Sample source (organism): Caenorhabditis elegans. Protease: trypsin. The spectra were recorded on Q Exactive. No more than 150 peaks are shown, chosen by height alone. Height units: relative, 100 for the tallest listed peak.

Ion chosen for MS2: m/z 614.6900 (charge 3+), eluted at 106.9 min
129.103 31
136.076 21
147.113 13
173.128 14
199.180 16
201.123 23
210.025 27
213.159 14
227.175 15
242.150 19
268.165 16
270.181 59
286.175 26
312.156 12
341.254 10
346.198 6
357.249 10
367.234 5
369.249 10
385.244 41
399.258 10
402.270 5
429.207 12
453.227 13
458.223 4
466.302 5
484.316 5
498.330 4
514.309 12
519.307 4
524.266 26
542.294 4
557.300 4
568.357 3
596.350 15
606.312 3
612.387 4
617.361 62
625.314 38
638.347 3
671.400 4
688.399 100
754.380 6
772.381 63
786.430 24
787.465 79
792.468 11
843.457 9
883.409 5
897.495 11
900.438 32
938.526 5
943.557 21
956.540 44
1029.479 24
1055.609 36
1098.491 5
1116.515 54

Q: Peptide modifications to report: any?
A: Nope.

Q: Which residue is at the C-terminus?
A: It is lysine (K).

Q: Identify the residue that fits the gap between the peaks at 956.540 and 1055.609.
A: Between the peaks lies a gap of 99.069, matching valine (V), for which the residue mass is 99.068.

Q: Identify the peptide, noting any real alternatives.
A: LKGLSATDLGVVASQAALK (confidence 90%)

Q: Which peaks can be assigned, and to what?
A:
* 147.113 = y1 +K
* 402.270 = y4 +AAL
* 617.361 = y6 +SQ
* 688.399 = y7 +A
* 787.465 = y8 +V
* 943.557 = y10 +GV
* 786.430 = b8
* 956.540 = b10 +LG
* 1055.609 = b11 +V
* 129.103 = y1-H2O
* 385.244 = y4-NH3
* 938.526 = b10-H2O
* 519.307 = b11-H2O^2
* 270.181 = internal LGV
* 369.249 = internal LGVV

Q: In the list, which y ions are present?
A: y1, y4, y6, y7, y8 and y10.

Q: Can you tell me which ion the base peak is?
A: That peak, m/z 688.399, is y7: the last 7 residues (ASQAALK), charge 1+.